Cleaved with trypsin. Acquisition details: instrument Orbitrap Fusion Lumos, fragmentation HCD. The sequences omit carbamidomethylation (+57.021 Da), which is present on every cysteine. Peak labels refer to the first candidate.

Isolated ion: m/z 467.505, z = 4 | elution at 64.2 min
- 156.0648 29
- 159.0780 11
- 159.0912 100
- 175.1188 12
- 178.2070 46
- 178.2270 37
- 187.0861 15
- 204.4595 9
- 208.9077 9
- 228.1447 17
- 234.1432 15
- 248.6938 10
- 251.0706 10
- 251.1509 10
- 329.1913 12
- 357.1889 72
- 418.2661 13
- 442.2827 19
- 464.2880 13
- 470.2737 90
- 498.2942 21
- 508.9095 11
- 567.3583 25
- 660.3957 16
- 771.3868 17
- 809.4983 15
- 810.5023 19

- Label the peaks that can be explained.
  - 159.0912: imm W
- 228.1447: b2
- 251.1509: int(HL)
- 329.1913: a3
- 357.1889: b3
- 470.2737: b4
- 498.2942: y7(2+)
- 567.3583: y5
- 771.3868: b6
- 809.4983: y6

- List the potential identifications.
  RAELWDTWK[GG]VAHLK (0.98)

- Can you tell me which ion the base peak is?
  The ion at m/z 159.0912 is imm W, corresponding to the immonium ion of tryptophan.

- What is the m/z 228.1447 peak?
  It is b2 at m/z 228.1447: the first 2 residues (RA), charge 1+.

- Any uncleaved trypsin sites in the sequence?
  n = 1; after R1.